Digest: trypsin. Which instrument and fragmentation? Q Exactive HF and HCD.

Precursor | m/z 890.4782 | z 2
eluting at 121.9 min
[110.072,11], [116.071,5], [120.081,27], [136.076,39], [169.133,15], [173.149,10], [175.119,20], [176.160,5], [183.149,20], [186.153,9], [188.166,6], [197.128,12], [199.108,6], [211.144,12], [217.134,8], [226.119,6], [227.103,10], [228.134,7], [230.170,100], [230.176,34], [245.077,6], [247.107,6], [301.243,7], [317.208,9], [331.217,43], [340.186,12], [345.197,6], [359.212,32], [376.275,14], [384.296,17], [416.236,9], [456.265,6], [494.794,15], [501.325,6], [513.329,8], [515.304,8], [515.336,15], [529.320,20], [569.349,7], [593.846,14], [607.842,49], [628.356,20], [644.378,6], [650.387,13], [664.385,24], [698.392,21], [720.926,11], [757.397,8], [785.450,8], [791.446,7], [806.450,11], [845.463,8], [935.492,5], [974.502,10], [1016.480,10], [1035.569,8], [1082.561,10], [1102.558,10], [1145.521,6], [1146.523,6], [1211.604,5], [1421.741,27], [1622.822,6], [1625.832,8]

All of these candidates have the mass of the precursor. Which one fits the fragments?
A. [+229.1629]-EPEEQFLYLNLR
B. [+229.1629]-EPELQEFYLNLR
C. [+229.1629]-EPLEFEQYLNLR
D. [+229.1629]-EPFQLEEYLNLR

C fits best. Ion matches (b and y): 6 for A, 8 for B, 13 for C and 6 for D.

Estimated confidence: 99%
Fragment ions: Imm-F 120.081, Imm-Y 136.076, y1 175.119, cleaved tag 230.170, a1 331.217, int(PLE) 340.186, b1 359.212, b2 456.265, b3 569.349, b4 698.392, y6 806.450, b5 845.463, y7 935.492, b6 974.502, y8 1082.561, b7 1102.558, y9 1211.604, y11 1421.741